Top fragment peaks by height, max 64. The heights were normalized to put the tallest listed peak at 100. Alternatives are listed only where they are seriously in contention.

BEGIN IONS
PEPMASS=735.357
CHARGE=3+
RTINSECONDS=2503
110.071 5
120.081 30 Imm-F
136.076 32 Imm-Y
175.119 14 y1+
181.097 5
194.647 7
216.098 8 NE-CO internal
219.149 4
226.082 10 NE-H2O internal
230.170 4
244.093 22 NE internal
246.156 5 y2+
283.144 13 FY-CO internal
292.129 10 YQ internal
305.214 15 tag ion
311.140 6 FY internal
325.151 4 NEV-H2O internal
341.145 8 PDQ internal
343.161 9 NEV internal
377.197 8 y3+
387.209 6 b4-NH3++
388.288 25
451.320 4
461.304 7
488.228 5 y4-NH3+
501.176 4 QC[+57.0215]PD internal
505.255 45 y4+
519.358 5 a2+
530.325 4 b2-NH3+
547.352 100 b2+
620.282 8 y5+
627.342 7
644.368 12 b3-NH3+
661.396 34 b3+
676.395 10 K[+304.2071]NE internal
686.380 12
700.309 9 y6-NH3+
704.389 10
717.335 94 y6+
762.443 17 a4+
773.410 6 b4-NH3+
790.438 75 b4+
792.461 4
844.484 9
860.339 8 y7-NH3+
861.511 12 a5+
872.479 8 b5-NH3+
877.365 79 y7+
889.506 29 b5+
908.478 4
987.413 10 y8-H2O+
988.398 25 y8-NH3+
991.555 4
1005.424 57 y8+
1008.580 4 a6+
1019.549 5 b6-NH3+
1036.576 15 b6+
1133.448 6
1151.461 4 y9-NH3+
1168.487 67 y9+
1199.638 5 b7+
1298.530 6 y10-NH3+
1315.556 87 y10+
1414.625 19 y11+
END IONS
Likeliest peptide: NK[+304.2071]NEVFYQC[+57.0215]PDQMAR, 0.99
Formula: C88[13C]7H147N25[15N]2O29S2
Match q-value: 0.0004
Taxon: Rattus norvegicus
Observed mass: 2203.049 Da
Order not fixed by the main ion series: N1-K2

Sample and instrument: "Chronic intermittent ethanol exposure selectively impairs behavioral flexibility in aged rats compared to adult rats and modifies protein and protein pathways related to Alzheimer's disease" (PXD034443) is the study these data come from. The sample is from Rattus norvegicus. Conditions of this sample: material: hippocampus; time: young adult (8 weeks old at start); tmt mix: ethanol gavage and water gavage rats; fraction: 17. The enzyme used for digestion was trypsin. Run on Q Exactive HF.